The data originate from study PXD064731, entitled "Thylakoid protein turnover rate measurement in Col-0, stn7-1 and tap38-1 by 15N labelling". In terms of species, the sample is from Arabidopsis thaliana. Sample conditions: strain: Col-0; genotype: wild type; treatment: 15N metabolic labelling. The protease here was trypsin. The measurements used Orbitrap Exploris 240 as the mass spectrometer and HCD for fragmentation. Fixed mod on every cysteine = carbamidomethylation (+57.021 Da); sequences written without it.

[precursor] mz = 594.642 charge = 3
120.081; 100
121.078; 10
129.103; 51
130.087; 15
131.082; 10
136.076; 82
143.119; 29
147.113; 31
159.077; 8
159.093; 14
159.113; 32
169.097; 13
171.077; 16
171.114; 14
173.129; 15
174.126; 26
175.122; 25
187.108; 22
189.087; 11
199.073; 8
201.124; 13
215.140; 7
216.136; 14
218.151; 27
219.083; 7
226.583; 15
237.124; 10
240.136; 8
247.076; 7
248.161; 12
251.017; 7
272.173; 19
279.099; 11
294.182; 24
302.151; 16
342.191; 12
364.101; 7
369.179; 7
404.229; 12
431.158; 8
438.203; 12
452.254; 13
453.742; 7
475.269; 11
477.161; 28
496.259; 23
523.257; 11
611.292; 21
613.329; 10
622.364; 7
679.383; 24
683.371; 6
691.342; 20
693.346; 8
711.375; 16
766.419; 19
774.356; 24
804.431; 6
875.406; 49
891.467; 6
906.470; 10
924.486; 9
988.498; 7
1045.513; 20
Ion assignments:
y(1): 147.113
y(2): 248.161
y(4): 452.254
y(6): 622.364
y(7): 679.383
y(8): 766.419
y(10): 924.486
b(2): 216.136
b(7): 711.375
y(1)-H2O: 129.103
y(1)-NH3: 130.087
y(10)-H2O: 906.470
y(10)-H2O^2: 453.742
b(5)-H2O: 523.257
precursor^2: 891.467
imm. F: 120.081
Shortlist:
1. SKVED[Dehydrated]GIFGTSGGIGFTK, probability 0.30
2. SKVE[Dehydrated]DGIFGTSGGIGFTK, probability 0.05